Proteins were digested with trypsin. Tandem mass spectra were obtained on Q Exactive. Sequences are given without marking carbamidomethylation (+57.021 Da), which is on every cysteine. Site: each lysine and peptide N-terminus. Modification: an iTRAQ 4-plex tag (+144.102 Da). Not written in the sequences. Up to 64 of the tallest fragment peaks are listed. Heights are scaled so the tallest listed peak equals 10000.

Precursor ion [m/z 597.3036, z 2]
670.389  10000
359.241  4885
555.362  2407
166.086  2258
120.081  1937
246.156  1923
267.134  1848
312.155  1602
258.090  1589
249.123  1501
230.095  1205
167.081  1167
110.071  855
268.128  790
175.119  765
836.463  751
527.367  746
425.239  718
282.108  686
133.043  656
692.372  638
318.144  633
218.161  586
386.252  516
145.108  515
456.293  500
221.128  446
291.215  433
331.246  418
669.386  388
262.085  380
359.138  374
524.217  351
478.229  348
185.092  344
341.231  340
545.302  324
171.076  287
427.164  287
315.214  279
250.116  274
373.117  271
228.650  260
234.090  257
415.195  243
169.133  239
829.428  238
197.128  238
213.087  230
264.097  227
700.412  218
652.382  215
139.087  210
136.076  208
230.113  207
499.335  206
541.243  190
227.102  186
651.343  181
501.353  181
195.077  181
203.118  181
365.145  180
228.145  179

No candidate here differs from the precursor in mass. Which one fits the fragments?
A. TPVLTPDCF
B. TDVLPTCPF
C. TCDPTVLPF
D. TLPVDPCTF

D, TLPVDPCTF.

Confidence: very strong, 99%
Fragment assignments: 120.081 imm F, 133.043 imm C(cam), 145.108 intact tag, 166.086 y1, 169.133 internal PV-CO, 185.092 internal DP-CO, 197.128 internal PV, 213.087 internal DP, 218.161 a1, 230.095 internal PC-CO, 234.090 internal CT-CO, 246.156 b1, 249.123 y2-H2O, 258.090 internal PC, 262.085 internal CT, 267.134 y2, 312.155 internal PVD, 331.246 a2, 341.231 b2-H2O, 359.138 internal PCT, 359.241 b2, 373.117 internal DPC, 425.239 internal LPVD, 427.164 y3, 456.293 b3, 524.217 y4, 527.367 a4, 555.362 b4, 652.382 b5-H2O, 670.389 b5